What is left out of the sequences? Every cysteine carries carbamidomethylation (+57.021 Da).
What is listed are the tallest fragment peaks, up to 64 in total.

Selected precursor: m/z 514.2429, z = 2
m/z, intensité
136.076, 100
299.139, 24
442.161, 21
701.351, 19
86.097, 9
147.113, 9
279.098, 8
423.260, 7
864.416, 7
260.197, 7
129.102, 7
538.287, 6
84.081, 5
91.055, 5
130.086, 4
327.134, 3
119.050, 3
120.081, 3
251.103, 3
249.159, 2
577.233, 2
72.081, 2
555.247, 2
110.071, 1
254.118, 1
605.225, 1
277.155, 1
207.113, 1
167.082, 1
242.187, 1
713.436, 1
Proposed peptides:
1. YYYDYLK - confident, 99%
Formula: C52H66N8O14
Monoisotopic mass: 1026.4698 Da
Precursor error: +1.4 ppm
Share of listed intensity explained: 93%
Bonds covered: 6 of 6
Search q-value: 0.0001
Source protein: Uncharacterized protein (G4VQN7)
Residues: 51-57
Residues whose order the peaks leave open: none
Fragment annotation: 136.076 imm(Y), 299.139 a2, 442.161 int YYD, 701.351 y5, 86.097 imm(L/I), 147.113 y1, 279.098 int YD, 423.260 y3, 864.416 y6, 260.197 y2, 129.102 y1-H2O, 538.287 y4, 84.081 imm(K-NH3), 130.086 y1-NH3, 327.134 b2, 251.103 int YD-CO, 249.159 int YL-CO, 577.233 a4, 555.247 int YDYL, 605.225 b4, 277.155 int YL, 242.187 y2-H2O

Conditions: Source organism: Schistosoma mansoni. Sample conditions: material: esophageal fragment; time: adult, 45 days after mouse infection. The proteins underwent trypsin digestion.